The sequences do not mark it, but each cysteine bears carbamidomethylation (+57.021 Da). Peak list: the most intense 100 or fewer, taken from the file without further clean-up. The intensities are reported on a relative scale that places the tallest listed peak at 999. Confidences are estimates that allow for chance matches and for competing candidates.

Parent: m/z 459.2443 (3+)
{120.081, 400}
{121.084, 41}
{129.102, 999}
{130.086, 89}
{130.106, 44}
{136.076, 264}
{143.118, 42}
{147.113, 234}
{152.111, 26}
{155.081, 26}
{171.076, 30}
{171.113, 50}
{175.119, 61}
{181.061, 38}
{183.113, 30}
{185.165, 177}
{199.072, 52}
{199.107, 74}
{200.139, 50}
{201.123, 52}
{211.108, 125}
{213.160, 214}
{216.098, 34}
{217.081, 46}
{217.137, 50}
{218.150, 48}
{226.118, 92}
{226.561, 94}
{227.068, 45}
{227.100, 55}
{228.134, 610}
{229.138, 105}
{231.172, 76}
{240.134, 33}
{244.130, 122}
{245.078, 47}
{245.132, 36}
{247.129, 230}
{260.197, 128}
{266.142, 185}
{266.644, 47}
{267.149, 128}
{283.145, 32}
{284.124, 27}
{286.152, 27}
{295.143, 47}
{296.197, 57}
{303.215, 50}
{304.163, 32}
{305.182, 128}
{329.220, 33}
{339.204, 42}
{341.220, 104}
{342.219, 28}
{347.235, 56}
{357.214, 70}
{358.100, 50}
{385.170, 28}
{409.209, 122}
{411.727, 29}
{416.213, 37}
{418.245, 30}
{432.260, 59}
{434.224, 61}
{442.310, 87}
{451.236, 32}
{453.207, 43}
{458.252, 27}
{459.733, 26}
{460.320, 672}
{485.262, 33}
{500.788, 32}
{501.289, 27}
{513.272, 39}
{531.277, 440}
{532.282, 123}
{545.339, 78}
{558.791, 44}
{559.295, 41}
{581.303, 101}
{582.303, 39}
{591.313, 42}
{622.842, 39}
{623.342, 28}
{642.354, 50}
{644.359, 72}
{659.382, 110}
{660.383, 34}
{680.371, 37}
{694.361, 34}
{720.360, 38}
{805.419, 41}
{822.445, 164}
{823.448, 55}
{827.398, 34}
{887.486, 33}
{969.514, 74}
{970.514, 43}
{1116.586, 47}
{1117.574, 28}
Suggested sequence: MKFFYNLERK
Confidence in the match: very strong
Mods: none
Precursor error: -0.5 ppm
Cleavages seen: 9 of 9
From protein: Uncharacterized protein (Ferpe_1141, H9UCJ9)
Position in protein: 1-10
Taxon: Fervidobacterium pennivorans
Order taken from the database: none
Ions assigned: y1-H2O (129.102); immonium F (120.081); immonium Y (136.076); y1 (147.113); y6 (822.445); y5 (659.382); y1-NH3 (130.086); y4 (545.339); y7 (969.514); y3 (432.260); y6 isotope (823.448); y2 (303.215); y5-NH3 (642.354); y8 (1116.586); y8^2+ (558.791); y1-H2O isotope (130.106); y7 isotope (970.514); y6-NH3 (805.419); immonium F isotope (121.084); y8^2+ isotope (559.295); y9^2+ (622.842); y5 isotope (660.383); y7^2+ (485.262); y6^2+ (411.727); y9^2+ isotope (623.342); y2^2+ (152.111)
Probable second peptide in the scan: EDMLDKIPEGTK, charge 3, m/z 459.23; its peaks: b2 (245.078); y3 (305.182); y4 (434.224); y5 (531.277); y6 (644.359); y8 (887.486)

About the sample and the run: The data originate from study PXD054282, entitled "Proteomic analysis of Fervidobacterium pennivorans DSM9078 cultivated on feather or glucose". The sample was prepared from Fervidobacterium pennivorans DSM 9078. Sample details: strain: DSM 9078; genome: CP003260. The protein sample was treated with trypsin for digestion. Instrument: Orbitrap Exploris 480.